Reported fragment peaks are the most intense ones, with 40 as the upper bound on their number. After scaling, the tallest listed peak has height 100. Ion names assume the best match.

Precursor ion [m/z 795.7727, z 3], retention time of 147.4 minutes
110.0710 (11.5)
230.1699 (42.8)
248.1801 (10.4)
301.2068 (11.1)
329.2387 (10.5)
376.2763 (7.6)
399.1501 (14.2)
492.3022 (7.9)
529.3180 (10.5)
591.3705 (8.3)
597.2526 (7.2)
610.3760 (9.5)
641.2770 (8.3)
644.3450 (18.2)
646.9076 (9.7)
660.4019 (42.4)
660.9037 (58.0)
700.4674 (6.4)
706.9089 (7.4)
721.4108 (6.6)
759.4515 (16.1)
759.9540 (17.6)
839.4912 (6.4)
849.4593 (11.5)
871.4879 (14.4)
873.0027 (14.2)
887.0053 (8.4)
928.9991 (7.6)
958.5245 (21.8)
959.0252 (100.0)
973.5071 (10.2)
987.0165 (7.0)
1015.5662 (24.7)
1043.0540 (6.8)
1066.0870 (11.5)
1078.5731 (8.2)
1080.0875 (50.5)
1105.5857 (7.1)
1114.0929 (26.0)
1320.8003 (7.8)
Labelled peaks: 706.9089 (y9++); 871.4879 (y12++); 928.9991 (y13++); 1043.0540 (y15++); 301.2068 (b1); 529.3180 (b3); 644.3450 (b4); 973.5071 (b7); 887.0053 (b12++); 1015.5662 (b14-H2O++); 230.1699 (intact tag)
Proposed sequence: (tmt)-ALDDISESIK(tmt)ELQFYR - fairly high, 90%
Modified residues: a TMT 6/10/11-plex tag on the N-terminus and a TMT 6/10/11-plex tag on K10; Molecular formula: C102[13C]8H175N23[15N]2O33; Explained intensity: 24%; Precursor neutral mass: 2384.296 Da; Stretches of unproven order: L2-D3, I5-E7, S8-L12, Q13-R16

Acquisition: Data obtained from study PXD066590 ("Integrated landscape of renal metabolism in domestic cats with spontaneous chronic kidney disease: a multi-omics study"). Sample from Felis catus. Experimental condition: material: kidney medulla. The proteins were cleaved with trypsin. Mass spectrometer used: Orbitrap Fusion Lumos.